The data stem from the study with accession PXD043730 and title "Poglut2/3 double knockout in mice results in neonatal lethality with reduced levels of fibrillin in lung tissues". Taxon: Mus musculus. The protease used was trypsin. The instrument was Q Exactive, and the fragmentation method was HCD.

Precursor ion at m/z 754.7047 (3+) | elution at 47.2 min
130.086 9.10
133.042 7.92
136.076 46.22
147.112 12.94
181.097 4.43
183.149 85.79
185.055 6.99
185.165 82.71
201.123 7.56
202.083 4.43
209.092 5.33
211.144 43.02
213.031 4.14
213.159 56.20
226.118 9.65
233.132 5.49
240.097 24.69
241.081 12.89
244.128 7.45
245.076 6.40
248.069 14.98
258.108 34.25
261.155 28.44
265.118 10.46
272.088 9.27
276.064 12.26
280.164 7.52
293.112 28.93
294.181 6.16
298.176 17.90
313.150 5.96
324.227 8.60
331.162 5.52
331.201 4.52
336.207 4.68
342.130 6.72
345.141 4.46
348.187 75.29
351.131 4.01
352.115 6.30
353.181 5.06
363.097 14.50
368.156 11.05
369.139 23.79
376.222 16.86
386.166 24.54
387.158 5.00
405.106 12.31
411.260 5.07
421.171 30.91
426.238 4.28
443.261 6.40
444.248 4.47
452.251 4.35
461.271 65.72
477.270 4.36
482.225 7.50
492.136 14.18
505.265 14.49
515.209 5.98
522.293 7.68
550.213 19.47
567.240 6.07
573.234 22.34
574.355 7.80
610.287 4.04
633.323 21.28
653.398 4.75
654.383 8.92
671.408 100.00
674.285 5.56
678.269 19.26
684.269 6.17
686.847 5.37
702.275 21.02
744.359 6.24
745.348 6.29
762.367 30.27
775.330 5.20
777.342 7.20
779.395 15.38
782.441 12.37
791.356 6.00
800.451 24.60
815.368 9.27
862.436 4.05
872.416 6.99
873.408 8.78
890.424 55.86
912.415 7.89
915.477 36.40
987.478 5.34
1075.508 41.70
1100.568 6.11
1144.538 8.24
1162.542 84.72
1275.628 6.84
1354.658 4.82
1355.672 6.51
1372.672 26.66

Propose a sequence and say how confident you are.
LVYEQEQPLSC[Carbamidomethyl]DEPILSNK
Conf.: very strong, 99%
Other contenders: nothing close

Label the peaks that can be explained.
ion	m/z
y6	671.408
int PL-28	183.149
y10	1162.542
a2	185.165
y3	348.187
y4	461.271
b2	213.159
b7	890.424
immonium Y	136.076
int PL	211.144
y9	1075.508
y8	915.477
int EQ	258.108
int YEQ	421.171
b6	762.367
int YE	293.112
y2	261.155
y12	1372.672
int EQ-18	240.097
y7	800.451
int QEQ	386.166
int PLSC[Carbamidomethyl]D	573.234
b5	633.323
int PLSC[Carbamidomethyl]DE	702.275
int YEQE	550.213
int PLS	298.176
b3	376.222
int SC[Carbamidomethyl]	248.069
int SC[Carbamidomethyl]D	363.097
b4	505.265
int SC[Carbamidomethyl]DE	492.136
y1	147.112
y7-18	782.441
int C[Carbamidomethyl]DE	405.106
int C[Carbamidomethyl]D	276.064
int QEQ-18	368.156
int YE-28	265.118
int QP	226.118
y1-17	130.086
y6-17	654.383
int PIL	324.227
y10-18	1144.538
immonium C(cam)	133.042
y5	574.355
int LS	201.123
int PLS-18	280.164
y2-17	244.128
b7-18	872.416
y11	1275.628
int DEP	342.130
y12-18 13C	1355.672
int DE	245.076
y4-18	443.261
b6-18	744.359
b9	1100.568
int EQEQ	515.209
y3-17	331.162
y12(2+)	686.847
b8	987.478
int PILS	411.260
y12-18	1354.658
y6-18	653.398
y6(2+)	336.207
y4-17	444.248
int SN	202.083
a4	477.270
int QPLS	426.238

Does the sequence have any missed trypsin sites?
The peptide contains none.

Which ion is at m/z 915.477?
You are looking at y8 at m/z 915.477, which corresponds to the last 8 residues (DEPILSNK), charge 1+.

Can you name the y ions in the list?
y1, y2, y3, y4, y5, y6, y7, y8, y9, y10, y11 and y12.

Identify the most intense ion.
Assignment for m/z 671.408: y6, i.e. the last 6 residues (PILSNK), charge 1+.